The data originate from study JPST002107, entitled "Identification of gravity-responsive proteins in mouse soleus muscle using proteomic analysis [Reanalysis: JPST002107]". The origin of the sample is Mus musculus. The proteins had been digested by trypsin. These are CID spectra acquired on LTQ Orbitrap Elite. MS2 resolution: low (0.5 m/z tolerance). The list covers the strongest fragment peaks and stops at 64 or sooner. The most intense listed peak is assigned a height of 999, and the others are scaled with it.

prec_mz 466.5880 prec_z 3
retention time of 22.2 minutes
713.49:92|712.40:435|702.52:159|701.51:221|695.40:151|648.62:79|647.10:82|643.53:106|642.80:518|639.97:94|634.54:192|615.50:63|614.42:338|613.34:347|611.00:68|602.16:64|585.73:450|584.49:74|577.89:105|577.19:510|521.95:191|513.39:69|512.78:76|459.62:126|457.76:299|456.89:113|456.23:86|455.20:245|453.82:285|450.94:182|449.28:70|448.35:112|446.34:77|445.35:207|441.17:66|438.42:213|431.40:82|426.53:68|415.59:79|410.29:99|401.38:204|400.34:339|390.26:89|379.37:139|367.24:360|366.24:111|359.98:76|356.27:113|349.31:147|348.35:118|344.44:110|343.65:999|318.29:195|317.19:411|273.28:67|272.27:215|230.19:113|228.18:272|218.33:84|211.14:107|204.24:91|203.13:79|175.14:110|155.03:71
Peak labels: y(1)+ +R = 175.14, y(2)+ +P = 272.27, y(3)+ +Q = 400.34, y(5)++ +TK(+57.02) = 343.65, y(7)++ +LD = 457.76, y(8)++ +Q = 521.95, y(9)++ +Q = 585.73, y(10)++ +N = 642.80, b(2)+ +IN = 228.18, b(3)+ +Q = 356.27, b(6)+ +QLD = 712.40, b(2)-NH3+ = 211.14, b(6)+ M+1 = 713.49
Matches:
1. INQQLDTK(+57.02)QPR, 0.55
2. INQQLD(+57.02)TKQPR, 0.10
The fragments leave the site open.